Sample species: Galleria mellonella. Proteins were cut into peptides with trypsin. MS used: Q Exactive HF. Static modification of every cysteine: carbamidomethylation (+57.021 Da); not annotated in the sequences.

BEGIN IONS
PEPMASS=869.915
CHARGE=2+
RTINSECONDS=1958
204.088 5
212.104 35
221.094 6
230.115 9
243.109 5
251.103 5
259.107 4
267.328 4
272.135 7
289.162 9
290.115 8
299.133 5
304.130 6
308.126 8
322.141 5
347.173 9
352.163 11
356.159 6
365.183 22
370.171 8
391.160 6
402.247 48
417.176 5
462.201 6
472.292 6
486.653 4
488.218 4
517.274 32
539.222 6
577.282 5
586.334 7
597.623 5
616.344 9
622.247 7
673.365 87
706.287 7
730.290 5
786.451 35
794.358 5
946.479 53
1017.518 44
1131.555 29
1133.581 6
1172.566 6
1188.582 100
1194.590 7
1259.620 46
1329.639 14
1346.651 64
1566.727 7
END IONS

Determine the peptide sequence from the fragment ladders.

Neutral mass 1737.815 Da (precursor m/z 869.915, 2+).

y ions in order from the C-terminus, measured from water plus a proton (19.018):
y2 289.162: +270.144 = perhaps N + R (order unknown)
y3 402.247: +113.085 = L/I
y4 517.274: +115.027 = D
y5 616.344: +99.070 = V
y6 673.365: +57.021 = G
y7 786.451: +113.086 = L/I
y8 946.479: +160.028 = C(+57.02)
y9 1017.518: +71.039 = A
y10 1131.555: +114.037 = N
y11 1188.582: +57.027 = G
y12 1259.620: +71.038 = A
y13 1346.651: +87.031 = S
y15 1566.727: +220.076 = perhaps G + Y (order unknown)
Spacing between the final y ion and MH+: 172.10 = perhaps A + T (order unknown)

Combined: <gap 172.10><gap 220.076>SAGNACLGVDL<gap 270.144>. These steps give only the mass of each gap. Mass does not tell L from I, so L stands for either.

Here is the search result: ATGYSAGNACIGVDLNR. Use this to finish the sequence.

172.10 Da is AT, whose residues add up to 172.085.
220.076 Da is GY, whose residues add up to 220.085.
270.144 Da is NR, whose residues add up to 270.144.
Whole peptide: calculated 1737.810 Da, measured 1737.815.

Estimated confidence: 0.99
Fragment annotation: {"b3-H2O": 212.10, "GY internal": 221.09, "b3": 230.12, "AGN internal": 243.11, "YS internal": 251.10, "y2-NH3": 272.14, "y2": 289.16, "GYS-H2O internal": 290.12, "TGY-H2O internal": 304.13, "GYS internal": 308.13, "TGY internal": 322.14, "y3": 402.25, "b5-H2O": 462.20, "y4": 517.27, "y5": 616.34, "y6": 673.37, "y7": 786.45, "y8": 946.48, "y9": 1017.52, "y10": 1131.56, "y11": 1188.58, "y12": 1259.62, "y13": 1346.65, "y15": 1566.73}